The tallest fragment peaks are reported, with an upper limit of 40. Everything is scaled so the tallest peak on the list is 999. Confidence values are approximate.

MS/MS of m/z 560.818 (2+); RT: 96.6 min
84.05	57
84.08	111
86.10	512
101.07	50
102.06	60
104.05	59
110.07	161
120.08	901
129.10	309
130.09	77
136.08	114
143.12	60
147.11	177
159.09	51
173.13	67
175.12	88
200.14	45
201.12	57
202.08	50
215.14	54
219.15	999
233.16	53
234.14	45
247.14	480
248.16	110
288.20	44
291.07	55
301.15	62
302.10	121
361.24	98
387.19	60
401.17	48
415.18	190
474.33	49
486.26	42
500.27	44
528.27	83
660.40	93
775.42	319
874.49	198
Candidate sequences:
1) VFVN[+0.9840]GELITK (very strong)
Monoisotopic mass: 1119.6176 Da
Intensity explained: 79%
Protein match: Endoplasmic reticulum resident protein 44.2 (erp-44.2, Q17688)
Protein positions: 107-116
Observed mass: 1119.621 Da
Peak annotations: 147.11 -> y1, 248.16 -> y2, 361.24 -> y3, 474.33 -> y4, 660.40 -> y6, 775.42 -> y7, 874.49 -> y8, 247.14 -> b2, 129.10 -> y1-18, 130.09 -> y1-17, 219.15 -> a2, 215.14 -> int IT, 302.10 -> int N[+0.9840]GE, 401.17 -> int VN[+0.9840]GE, 415.18 -> int N[+0.9840]GEL, 84.05 -> imm. E-18, 84.08 -> imm. K-17, 86.10 -> imm. L/I, 102.06 -> imm. E, 120.08 -> imm. F

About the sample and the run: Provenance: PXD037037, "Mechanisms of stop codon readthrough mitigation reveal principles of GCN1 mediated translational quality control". The study covers Caenorhabditis elegans and Homo sapiens. Digestion enzyme: trypsin. Instrument: Q Exactive HF (fragmentation by HCD).